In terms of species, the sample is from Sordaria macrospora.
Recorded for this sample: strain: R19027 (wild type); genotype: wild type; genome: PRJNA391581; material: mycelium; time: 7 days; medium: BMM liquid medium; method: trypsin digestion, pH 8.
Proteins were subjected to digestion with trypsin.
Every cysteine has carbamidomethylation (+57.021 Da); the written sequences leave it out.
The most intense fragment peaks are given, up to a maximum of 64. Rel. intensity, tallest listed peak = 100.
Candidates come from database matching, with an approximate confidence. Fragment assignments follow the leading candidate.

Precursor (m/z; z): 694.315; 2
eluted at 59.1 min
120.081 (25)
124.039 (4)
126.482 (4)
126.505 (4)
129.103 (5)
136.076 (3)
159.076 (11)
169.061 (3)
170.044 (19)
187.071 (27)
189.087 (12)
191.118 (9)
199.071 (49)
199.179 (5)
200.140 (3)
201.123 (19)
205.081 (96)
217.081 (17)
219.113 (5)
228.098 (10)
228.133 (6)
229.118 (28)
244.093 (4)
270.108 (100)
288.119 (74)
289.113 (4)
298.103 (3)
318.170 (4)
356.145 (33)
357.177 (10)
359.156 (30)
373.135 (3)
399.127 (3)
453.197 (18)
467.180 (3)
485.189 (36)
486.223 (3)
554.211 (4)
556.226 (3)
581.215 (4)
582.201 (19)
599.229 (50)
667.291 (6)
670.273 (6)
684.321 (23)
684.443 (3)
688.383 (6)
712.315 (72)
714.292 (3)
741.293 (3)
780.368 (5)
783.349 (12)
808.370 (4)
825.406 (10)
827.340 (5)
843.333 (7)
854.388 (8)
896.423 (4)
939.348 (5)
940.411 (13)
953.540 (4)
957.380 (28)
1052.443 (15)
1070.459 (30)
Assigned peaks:
* 205.081 = y2 +DA
* 318.170 = y3 +I
* 217.081 = b2 +DT
* 288.119 = b3 +A
* 359.156 = b4 +A
* 714.292 = b7 +PEE
* 843.333 = b8 +E
* 957.380 = b9 +N
* 1070.459 = b10 +L
* 187.071 = y2-H2O
* 199.071 = b2-H2O
* 270.108 = b3-H2O
* 1052.443 = b10-H2O
* 189.087 = a2
* 200.140 = NL-CO internal
* 201.123 = ID-CO internal
* 228.133 = NL internal
* 229.118 = ID internal
* 244.093 = EN internal
* 356.145 = PEE internal
* 357.177 = ENL internal
* 373.135 = EEN internal
* 485.189 = PEEE internal
* 599.229 = PEEEN internal
* 712.315 = PEEENL internal
Assignment: DTAAPEEENLIDA - high
Mods: none | Calculated mass: 1386.6151 Da | Intensity explained: 72% | Bonds covered: 8 of 12 | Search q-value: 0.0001 | Species: Sordaria macrospora | Precursor neutral mass: 1386.615 Da | Stretches of unproven order: D1-T2, P5-E7, D12-A13